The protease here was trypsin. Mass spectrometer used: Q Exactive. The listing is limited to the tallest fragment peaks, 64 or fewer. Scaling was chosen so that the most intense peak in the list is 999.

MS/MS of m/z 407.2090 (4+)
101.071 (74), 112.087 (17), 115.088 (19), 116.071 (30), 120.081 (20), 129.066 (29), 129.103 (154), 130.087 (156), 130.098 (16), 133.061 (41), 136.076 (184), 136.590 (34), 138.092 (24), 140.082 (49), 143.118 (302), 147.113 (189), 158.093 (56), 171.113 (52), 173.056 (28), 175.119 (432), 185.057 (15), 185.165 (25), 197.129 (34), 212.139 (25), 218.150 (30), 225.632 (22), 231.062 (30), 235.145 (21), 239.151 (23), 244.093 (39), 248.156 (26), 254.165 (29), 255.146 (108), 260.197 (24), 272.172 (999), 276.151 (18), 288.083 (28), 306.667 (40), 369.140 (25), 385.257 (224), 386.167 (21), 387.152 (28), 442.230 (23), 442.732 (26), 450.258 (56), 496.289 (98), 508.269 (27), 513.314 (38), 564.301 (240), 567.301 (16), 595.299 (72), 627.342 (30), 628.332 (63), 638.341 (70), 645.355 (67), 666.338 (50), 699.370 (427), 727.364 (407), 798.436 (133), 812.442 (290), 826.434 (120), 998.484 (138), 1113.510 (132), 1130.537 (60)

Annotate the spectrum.
101.071,immonium Q
112.087,immonium R-NH3
120.081,b2-NH3²⁺
136.076,immonium Y
136.590,y2²⁺
158.093,y1-NH3
173.056,int. GD
175.119,y1
225.632,b4²⁺
231.062,int. DD
239.151,b2-NH3
244.093,int. DQ
255.146,y2-NH3
272.172,y2
276.151,b8³⁺
288.083,int. GDD
385.257,y3
387.152,int. VGDD
442.230,b9²⁺
450.258,b4
496.289,y4-NH3
513.314,y4
564.301,b6
699.370,a7
727.364,b7
798.436,a8
826.434,b8
998.484,b10
1113.510,b11

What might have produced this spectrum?
VRGHGGYVGDDQIPR [99%]

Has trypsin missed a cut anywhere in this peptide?
Uncut after R2; total 1.

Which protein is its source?
1,4-dihydroxy-2-naphthoyl-CoA synthase (menB, P23966), residues 77 to 91.

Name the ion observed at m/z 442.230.
m/z 442.230 represents b9²⁺, namely the first 9 residues (VRGHGGYVG), charge 2+.

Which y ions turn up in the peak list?
y1, y2, y3 and y4.